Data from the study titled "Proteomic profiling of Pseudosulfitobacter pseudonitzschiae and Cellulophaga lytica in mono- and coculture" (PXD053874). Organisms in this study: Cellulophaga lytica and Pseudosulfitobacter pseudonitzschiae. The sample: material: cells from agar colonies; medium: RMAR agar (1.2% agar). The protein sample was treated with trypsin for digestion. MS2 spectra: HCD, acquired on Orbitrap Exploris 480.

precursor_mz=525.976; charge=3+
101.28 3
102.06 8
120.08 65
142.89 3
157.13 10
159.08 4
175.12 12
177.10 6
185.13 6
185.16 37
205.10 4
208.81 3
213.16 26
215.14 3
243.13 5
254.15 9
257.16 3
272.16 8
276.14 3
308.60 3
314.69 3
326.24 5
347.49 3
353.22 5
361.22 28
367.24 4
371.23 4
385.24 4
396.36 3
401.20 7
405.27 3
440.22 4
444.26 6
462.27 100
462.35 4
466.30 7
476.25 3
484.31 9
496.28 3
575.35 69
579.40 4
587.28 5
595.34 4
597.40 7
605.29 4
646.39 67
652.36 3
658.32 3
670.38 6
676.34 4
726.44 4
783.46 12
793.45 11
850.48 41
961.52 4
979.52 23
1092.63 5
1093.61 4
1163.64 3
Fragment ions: {"y1+ +R": 175.12, "y3+ +SV": 361.22, "y4+ +T": 462.27, "y5+ +I": 575.35, "y6+ +A": 646.39, "y7+ +F": 793.45, "y8+ +G": 850.48, "y9+ +E": 979.52, "y11+ +AL": 1163.64, "b2+ +VL": 213.16, "b3+ +L": 326.24, "b5+ +SA": 484.31, "b6+ +L": 597.40, "b7+ +E": 726.44, "b8+ +G": 783.46, "y2-NH3+": 257.16, "y4-H2O+": 444.26, "y6-H2O++": 314.69, "y9-H2O+": 961.52, "b5-H2O+": 466.30, "a2+": 185.16, "int AL-CO": 157.13, "int SA": 159.08, "int GF-CO": 177.10, "int AL": 185.13, "int GF": 205.10, "int IT": 215.14, "int LE": 243.13, "int LSA-H2O": 254.15, "int LSA": 272.16, "int GFA": 276.14, "int LLSA": 385.24, "int SALE": 401.20, "Imm-E": 102.06, "Imm-F": 120.08}
Suggested sequence: VLLSALEGFAITSVR (prob. 0.99)
Cleavages seen: 12 of 14; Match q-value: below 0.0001; Observed mass: 1574.906 Da; Residues the ladder does not order: V1-L2, S13-V14